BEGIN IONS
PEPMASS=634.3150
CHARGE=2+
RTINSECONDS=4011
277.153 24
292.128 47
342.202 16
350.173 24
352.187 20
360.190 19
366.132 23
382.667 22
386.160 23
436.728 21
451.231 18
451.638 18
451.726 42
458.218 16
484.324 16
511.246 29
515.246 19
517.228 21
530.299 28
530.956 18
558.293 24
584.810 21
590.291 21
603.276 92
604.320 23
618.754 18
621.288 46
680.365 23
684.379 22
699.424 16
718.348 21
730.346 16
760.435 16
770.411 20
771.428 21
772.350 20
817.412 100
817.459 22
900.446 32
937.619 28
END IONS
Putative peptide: QYIESPVTM(ox)LA
Confidence: very strong
PTMs: oxidation on M9
Elemental formula: C56H90N12O19S
Bond coverage: 5 of 10
Observed mass: 1266.615 Da
Peak labels: 350.17 (y_3), 292.13 (b_2), 621.29 (b_5), 718.35 (b_6), 817.41 (b_7), 517.23 (b_4-17), 603.28 (b_5-18), 900.45 (b_8-18), 558.29 (int(PVTM(ox)L))

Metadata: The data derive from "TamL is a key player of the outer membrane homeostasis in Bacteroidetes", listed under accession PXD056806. The sample originates from Flavobacterium johnsoniae. Sample conditions: medium: CYE medium. Digestion protease: trypsin. Spectra were acquired on timsTOF Pro.